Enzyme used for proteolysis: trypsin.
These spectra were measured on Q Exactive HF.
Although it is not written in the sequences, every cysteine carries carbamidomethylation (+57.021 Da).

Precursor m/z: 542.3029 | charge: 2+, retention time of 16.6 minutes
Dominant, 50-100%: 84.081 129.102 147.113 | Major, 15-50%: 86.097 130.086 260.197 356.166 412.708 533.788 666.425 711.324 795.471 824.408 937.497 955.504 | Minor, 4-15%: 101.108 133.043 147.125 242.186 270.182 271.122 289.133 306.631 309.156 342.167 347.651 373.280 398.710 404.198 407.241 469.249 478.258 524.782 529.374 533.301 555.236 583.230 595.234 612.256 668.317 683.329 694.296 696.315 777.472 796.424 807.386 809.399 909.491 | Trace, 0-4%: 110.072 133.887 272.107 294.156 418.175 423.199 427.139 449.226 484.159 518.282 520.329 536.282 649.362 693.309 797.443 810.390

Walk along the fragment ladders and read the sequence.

Taking the precursor at m/z 542.3029 with its charge of 2+, we get a neutral mass of 1082.591 Da.

y ions, from the C-terminus, starting at water plus a proton (19.018):
y1 147.113: +128.095 = K
y2 260.197: +113.084 = L/I
y3 373.280: +113.083 = L/I
y 529.374: +156.094 = maybe R, or G + V; order not shown
y 666.425: +137.051 = H
y 795.471: +129.046 = E
y 955.504: +160.033 = C(+57.02)
Step from the last y ion to MH+: 128.09 = K

b ions in order from the N-terminus, measured from a proton (1.007):
b2 289.133: +288.126 = maybe C(+57.02) + K; order not shown
b3 418.175: +129.042 = E
b4 555.236: +137.061 = H
b5 612.256: +57.020 = G
b6 711.324: +99.068 = V
b7 824.408: +113.084 = L/I
b8 937.497: +113.089 = L/I
Final b -> MH+ less water: 128.09 = K

The peptide that matches is KCEHGVILK, with a calculated mass of 1082.591 Da. The masses do not tell L from I, so that choice is not read from the ladders.

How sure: confident
Assignments: 84.081 [immonium K-NH3], 129.102 [y1-H2O], 147.113 [y1], 86.097 [immonium L/I], 824.408 [b7], 260.197 [y2], 711.324 [b6], 130.086 [y1-NH3], 955.504 [y8], 412.708 [b7^2+], 356.166 [b6^2+], 937.497 [b8], 533.788 [precursor-NH3^2+], 795.471 [y7], 666.425 [y6], 478.258 [y8^2+], 373.280 [y3], 529.374 [y5], 555.236 [b4], 242.186 [y2-H2O], 469.249 [b8^2+], 101.108 [a1], 289.133 [b2], 612.256 [b5], 694.296 [b6-NH3], 807.386 [b7-NH3], 306.631 [b5^2+], 407.241 [internal-HGVI], 271.122 [b2-H2O], 683.329 [a6], 347.651 [b6-NH3^2+], 595.234 [b5-NH3], 909.491 [a8], 404.198 [b7-NH3^2+], 270.182 [internal-GVI], 533.301 [precursor-H2O^2+], 133.043 [immonium C(cam)], 294.156 [internal-HGV], 693.309 [b6-H2O], 110.072 [immonium H], 423.199 [internal-EHGV], 272.107 [b2-NH3], 427.139 [internal-CEH], 418.175 [b3], 484.159 [internal-CEHG]